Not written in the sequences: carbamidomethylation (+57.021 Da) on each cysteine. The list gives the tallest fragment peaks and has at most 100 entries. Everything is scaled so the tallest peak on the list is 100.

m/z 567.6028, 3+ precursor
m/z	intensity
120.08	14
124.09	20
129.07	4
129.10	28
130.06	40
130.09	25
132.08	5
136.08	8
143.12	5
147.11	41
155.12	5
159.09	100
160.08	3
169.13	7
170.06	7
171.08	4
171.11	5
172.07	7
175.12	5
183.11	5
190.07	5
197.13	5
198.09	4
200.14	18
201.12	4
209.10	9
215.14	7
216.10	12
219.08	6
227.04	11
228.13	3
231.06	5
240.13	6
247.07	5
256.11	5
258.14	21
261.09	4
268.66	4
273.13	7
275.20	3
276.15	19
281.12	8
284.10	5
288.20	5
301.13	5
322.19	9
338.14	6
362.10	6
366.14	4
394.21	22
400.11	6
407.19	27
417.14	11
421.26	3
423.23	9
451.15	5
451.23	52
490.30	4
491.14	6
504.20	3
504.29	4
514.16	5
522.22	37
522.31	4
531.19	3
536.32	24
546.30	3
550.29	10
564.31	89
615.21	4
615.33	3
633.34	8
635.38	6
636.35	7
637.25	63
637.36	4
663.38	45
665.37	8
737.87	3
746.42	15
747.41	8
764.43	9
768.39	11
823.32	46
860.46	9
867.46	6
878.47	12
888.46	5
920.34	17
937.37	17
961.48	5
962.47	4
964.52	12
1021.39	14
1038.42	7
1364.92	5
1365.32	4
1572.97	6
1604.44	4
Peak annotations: 147.11 y1 +K | 276.15 y2 +E | 407.19 y3 +M | 522.22 y4 +D | 637.25 y5 +D | 823.32 y6 +W | 937.37 y7 +N | 1038.42 y8 +T | 550.29 b5 | 663.38 b6 +I | 764.43 b7 +T | 878.47 b8 +N | 129.10 y1-H2O | 130.09 y1-NH3 | 258.14 y2-H2O | 920.34 y7-NH3 | 1021.39 y8-NH3 | 746.42 b7-H2O | 860.46 b8-H2O | 215.14 a2 | 143.12 internal-GI-CO | 171.11 internal-GI | 198.09 internal-TN-H2O | 216.10 internal-TN | 219.08 internal-DM-CO | 231.06 internal-DD | 247.07 internal-DM | 261.09 internal-ME | 273.13 internal-NW-CO | 301.13 internal-NW | 362.10 internal-DDM | 417.14 internal-WDD | 491.14 internal-DDME | 159.09 immonium W
Proposed peptide: IEHGIITNWDDMEK, probability 0.99
Monoisotopic mass: 1699.7876 Da
Matched intensity: 52%
Backbone bonds with an ion: 9 of 13
Measured neutral mass: 1699.787 Da

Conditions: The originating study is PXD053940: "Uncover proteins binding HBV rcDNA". Source organism: Homo sapiens. Recorded for this sample: strain: HepG2-NTCP-K7; material: cell extract; time: 5 min; extract: streptavidin bead pull-down, urea elution. The digest was prepared with trypsin. These are HCD spectra acquired on Orbitrap Exploris 480.